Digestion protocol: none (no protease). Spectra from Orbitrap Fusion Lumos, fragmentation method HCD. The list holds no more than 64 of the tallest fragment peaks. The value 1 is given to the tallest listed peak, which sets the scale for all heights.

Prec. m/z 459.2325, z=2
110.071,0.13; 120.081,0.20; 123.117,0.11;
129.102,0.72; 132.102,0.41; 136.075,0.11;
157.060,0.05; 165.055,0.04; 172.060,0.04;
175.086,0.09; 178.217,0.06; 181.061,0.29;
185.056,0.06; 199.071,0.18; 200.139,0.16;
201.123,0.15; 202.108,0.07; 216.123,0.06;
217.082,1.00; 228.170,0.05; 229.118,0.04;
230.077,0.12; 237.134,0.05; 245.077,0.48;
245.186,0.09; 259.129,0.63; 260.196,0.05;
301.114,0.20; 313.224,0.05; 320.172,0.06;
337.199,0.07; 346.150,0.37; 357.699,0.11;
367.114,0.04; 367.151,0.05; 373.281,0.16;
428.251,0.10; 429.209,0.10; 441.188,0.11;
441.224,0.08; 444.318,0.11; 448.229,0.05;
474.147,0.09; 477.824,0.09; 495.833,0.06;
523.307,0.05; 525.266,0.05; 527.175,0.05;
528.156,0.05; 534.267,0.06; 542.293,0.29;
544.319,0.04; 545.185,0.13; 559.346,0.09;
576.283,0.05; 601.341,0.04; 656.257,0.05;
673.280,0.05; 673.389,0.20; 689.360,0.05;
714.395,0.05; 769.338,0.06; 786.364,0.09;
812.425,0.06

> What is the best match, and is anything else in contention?
DENDAKIL
Certainty: 0.99

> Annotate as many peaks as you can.
132.10: y1 | 217.08: a2 | 245.08: b2 | 245.19: y2 | 301.11: internal-NDA | 313.22: internal-AKI | 337.20: y6 2+ | 373.28: y3 | 428.25: internal-DAKI | 429.21: internal-NDAK | 444.32: y4 | 474.15: b4 | 527.18: b5-H2O | 528.16: b5-NH3 | 545.19: b5 | 559.35: y5 | 656.26: b6-NH3 | 673.28: b6 | 673.39: y6 | 769.34: b7-NH3 | 786.36: b7

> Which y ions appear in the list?
y1, y2, y3, y4, y5 and y6.

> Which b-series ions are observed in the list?
b2, b4, b5, b6 and b7.